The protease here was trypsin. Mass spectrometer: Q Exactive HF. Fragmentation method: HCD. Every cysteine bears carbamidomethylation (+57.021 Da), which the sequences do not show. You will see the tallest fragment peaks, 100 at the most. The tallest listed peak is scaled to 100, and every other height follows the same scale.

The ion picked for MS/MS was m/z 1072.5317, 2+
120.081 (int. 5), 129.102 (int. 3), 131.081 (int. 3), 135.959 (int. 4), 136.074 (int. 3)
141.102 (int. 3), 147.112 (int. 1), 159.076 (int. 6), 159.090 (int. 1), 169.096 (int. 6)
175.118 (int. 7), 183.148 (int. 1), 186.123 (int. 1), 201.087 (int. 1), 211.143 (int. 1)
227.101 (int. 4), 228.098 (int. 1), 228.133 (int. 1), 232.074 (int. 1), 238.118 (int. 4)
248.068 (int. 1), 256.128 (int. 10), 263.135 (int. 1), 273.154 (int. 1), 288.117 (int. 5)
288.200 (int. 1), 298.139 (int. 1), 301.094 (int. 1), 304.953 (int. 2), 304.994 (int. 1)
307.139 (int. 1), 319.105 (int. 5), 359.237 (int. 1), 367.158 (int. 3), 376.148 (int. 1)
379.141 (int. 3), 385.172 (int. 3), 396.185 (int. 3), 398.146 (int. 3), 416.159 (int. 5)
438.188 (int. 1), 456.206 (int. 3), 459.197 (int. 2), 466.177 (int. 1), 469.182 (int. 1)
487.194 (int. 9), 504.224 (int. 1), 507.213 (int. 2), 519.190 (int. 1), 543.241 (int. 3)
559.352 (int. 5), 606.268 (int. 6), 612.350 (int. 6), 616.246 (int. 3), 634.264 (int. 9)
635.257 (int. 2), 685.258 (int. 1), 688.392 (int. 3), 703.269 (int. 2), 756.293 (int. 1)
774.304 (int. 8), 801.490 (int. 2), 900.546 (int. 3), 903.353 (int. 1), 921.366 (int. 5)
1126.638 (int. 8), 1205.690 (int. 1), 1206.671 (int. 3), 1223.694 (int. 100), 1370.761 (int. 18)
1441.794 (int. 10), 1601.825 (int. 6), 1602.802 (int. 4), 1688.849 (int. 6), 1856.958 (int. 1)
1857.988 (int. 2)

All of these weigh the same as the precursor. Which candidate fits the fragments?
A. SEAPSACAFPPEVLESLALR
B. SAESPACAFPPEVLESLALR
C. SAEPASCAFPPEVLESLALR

Answer: C
Matching b and y ions: 20 for A, 20 for B and 23 for C.

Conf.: confident, 99%
Ion assignments:
Imm-F: 120.081
a2: 131.081
int(PA-CO): 141.102
b2: 159.076
int(PA): 169.096
y1: 175.118
int(AE): 201.087
int(EP): 227.101
int(CA): 232.074
int(PAS-H2O): 238.118
int(SC): 248.068
int(PAS): 256.128
b3: 288.117
y2: 288.200
int(AEP): 298.139
int(ASC-H2O): 301.094
int(ASC): 319.105
y3: 359.237
b4-H2O: 367.158
int(CAF): 379.141
b4: 385.172
int(PASC): 416.159
b5: 456.206
int(PASCA): 487.194
b6: 543.241
y5: 559.352
y11(2+): 612.350
int(PASCAF): 634.264
b7-H2O: 685.258
y6: 688.392
b7: 703.269
b8-H2O: 756.293
b8: 774.304
y7: 801.490
y8: 900.546
b9-H2O: 903.353
b9: 921.366
y10: 1126.638
y11-H2O: 1205.690
y11-NH3: 1206.671
y11: 1223.694
y12: 1370.761
y13: 1441.794
y14: 1601.825
y15: 1688.849
y17: 1856.958